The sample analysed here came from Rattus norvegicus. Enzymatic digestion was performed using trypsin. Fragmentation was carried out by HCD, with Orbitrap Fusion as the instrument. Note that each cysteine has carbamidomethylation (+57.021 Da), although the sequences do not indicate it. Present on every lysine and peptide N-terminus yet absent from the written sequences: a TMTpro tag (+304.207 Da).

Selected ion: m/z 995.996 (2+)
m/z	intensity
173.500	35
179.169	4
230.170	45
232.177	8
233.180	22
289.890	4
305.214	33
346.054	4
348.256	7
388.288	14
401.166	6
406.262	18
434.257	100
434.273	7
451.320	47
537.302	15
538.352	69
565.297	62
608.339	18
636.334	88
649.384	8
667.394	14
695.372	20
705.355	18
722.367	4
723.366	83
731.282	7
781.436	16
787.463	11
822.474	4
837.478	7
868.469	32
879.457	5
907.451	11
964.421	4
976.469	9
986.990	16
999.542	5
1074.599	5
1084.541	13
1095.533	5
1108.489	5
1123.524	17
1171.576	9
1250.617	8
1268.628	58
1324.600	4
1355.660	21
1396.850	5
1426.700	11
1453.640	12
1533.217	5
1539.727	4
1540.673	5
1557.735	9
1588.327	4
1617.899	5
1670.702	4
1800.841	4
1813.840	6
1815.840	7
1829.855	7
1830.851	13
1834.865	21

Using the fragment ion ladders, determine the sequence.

With a charge of 2+, the precursor at m/z 995.996 amounts to 1989.977 Da as a neutral molecule.

y ions read from the C-terminal end; the starting point is water plus a proton (19.018):
y1 451.320: +432.302 = K(+304.21)
y2 538.352: +87.032 = S
y3 667.394: +129.042 = E
y4 781.436: +114.042 = N
y5 868.469: +87.033 = S
y7 1084.541: +216.072 = a mass that would fit D + T, or E + S
y8 1171.576: +87.035 = S
y9 1268.628: +97.052 = P
y10 1355.660: +87.032 = S
y11 1426.700: +71.040 = A
y12 1557.735: +131.035 = M
Spacing between the final y ion and MH+: 433.25 = E with the terminal +304.21

b ions read from the N-terminal end; the starting point is a proton (1.007):
b1 434.257: +433.250 = E with the terminal +304.21
b2 565.297: +131.040 = M
b3 636.334: +71.037 = A
b4 723.366: +87.032 = S
b6 907.451: +184.085 = a mass that would fit P + S
b8 1123.524: +216.073 = a mass that would fit D + T, or E + S
b10 1324.600: +201.076 = a mass that would fit N + S
b11 1453.640: +129.040 = E
b12 1540.673: +87.033 = S
How far from the last b ion to MH+ minus water? 432.30 = K(+304.21)

Result: EMASPS[216.073 Da]SNESK, incomplete where a mass is shown.

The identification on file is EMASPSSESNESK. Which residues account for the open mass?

SE weighs 216.075, for the gap of 216.073.
Total: 1989.981 Da calculated, 1989.977 Da from the precursor.

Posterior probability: 0.99
Fragment annotation: {"434.257": "b1", "636.334": "b3", "723.366": "b4", "538.352": "y2", "565.297": "b2", "1268.628": "y9", "451.320": "y1", "305.214": "intact tag", "868.469": "y5", "1355.660": "y10", "695.372": "a4", "608.339": "a3", "406.262": "a1", "705.355": "b4-H2O", "1123.524": "b8", "986.990": "precursor-H2O²⁺", "781.436": "y4", "537.302": "a2", "667.394": "y3", "1084.541": "y7", "1453.640": "b11", "907.451": "b6", "1426.700": "y11", "1557.735": "y12", "1171.576": "y8", "976.469": "b7-H2O", "649.384": "y3-H2O", "1250.617": "y9-H2O", "401.166": "internal PSSE", "1540.673": "b12", "879.457": "a6", "1095.533": "a8", "1539.727": "y12-H2O", "1324.600": "b10"}